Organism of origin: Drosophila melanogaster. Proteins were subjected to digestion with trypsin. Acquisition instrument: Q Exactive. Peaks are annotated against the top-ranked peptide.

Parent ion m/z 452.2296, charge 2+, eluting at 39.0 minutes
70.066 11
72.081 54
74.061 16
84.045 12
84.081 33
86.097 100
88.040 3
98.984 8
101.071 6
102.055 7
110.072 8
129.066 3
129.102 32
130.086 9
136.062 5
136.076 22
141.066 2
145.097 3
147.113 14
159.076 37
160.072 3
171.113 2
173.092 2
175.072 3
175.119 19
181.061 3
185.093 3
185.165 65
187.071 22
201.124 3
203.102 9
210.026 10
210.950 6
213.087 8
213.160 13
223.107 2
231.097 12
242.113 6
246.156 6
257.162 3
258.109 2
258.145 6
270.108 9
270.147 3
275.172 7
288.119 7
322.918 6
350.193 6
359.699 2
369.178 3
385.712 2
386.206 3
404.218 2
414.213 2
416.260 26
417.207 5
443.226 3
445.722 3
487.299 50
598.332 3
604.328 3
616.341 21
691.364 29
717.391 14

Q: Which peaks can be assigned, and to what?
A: y1 at 175.12; y2 at 246.16; y4 at 416.26; y5 at 487.30; y6 at 616.34; y7 at 717.39; b2 at 187.07; b3 at 288.12; y6-H2O at 598.33; y7-H2O++ at 350.19; y8-H2O++ at 385.71; y8-NH3++ at 386.21; b3-H2O at 270.11; a1 at 88.04; a2 at 159.08; precursor-H2O++ at 443.23; internal AG-CO at 101.07; internal AG at 129.07; internal AT-CO at 145.10; internal GL at 171.11; internal AT at 173.09; internal TE-CO at 203.10; internal TE-H2O at 213.09; internal TE at 231.10; internal EAG at 258.11; imm. T at 74.06; imm. E-H2O at 84.05; imm. L/I at 86.10; imm. E at 102.06

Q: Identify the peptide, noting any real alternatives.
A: DATEAGLAR - firm

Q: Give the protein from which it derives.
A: Trifunctional enzyme subunit alpha, mitochondrial (Mtpalpha, Q9V397), residues 403 to 411.

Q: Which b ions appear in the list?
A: b2 and b3.